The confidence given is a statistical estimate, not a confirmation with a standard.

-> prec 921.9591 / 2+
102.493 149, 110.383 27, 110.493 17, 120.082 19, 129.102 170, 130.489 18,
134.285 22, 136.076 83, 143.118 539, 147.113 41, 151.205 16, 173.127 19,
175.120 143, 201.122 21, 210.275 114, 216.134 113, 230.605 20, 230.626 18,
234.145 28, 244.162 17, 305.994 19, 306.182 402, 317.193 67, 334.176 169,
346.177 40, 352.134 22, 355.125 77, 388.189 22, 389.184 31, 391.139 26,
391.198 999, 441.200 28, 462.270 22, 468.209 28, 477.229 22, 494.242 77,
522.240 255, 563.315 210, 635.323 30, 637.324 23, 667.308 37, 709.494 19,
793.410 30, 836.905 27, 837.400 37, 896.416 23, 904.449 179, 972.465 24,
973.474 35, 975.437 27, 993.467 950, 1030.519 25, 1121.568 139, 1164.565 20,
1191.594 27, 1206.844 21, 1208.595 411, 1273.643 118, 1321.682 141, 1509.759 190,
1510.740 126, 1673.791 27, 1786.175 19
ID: [+57.0215]-LYGMISKPMSDTSTVR [0.90]
Chemical formula: C78H131N21O26S2
Calculated mass: 1841.9016 Da
Precursor mass error: +1.1 ppm
Backbone bonds with an ion: 11 of 15
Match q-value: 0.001
Source protein: Peroxiredoxin (cotE, Q18BV5)
Organism: Clostridioides difficile
Measured neutral mass: 1841.904 Da
Order not shown by the fragments: M9-D11, S13-V15
Ions assigned: 391.198 [b(3)] | 993.467 [y(9)] | 143.118 [a(1)] | 1208.595 [y(11)] | 306.182 [a(2)] | 522.240 [b(4)] | 563.315 [y(5)] | 334.176 [b(2)] | 175.120 [y(1)] | 1321.682 [y(12)] | 1121.568 [y(10)] | 216.134 [SK internal] | 136.076 [imm Y] | 494.242 [a(4)] | 837.400 [y(15)^2 iso1] | 389.184 [GMIS internal] | 635.323 [b(5)] | 836.905 [y(15)^2] | 896.416 [y(8)] | 352.134 [YGM internal] | 462.270 [y(4)] | 201.122 [IS internal]

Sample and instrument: The biological material was derived from Clostridioides difficile 630. Sample conditions: strain: 630; material: spores; extract: total spore proteins, urea 8 M. Digested with trypsin. Precursors were fragmented using HCD; instrument: Q Exactive HF.